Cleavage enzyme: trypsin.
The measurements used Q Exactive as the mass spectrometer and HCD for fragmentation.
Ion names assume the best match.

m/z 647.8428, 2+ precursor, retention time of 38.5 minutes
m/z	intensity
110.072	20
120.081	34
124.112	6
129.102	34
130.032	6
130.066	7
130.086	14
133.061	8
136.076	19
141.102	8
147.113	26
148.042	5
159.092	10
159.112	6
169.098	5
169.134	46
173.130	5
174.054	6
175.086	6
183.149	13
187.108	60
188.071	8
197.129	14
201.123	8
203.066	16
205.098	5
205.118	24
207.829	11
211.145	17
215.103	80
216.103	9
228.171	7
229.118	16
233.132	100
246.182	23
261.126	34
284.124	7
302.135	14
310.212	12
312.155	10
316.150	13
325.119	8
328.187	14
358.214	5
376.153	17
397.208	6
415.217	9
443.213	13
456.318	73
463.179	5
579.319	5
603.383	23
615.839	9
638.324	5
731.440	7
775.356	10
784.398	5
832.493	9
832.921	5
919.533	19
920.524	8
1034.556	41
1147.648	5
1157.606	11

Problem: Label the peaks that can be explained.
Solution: y1 (147.11); y2 (246.18); y4 (456.32); y5 (603.38); y6 (731.44); y7 (832.49); y8 (919.53); y9 (1034.56); y10 (1147.65); b2 (261.13); b3 (376.15); b4 (463.18); y1-H2O (129.10); y1-NH3 (130.09); y2-H2O (228.17); b2-CH4SO (197.13); b3-CH4SO (312.16); a2 (233.13); parent-CH4SO 2+ (615.84); PIV internal (310.21); LDS internal (316.15); FPI internal (358.21); imm F (120.08)

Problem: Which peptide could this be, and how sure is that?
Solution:
  M(ox)LDSTQFPIVK (99%)

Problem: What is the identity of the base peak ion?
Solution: The signal at m/z 233.132 is annotated a2: the first 2 residues (ML), charge 1+, minus CO.

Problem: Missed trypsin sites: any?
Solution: Missed cleavages: none.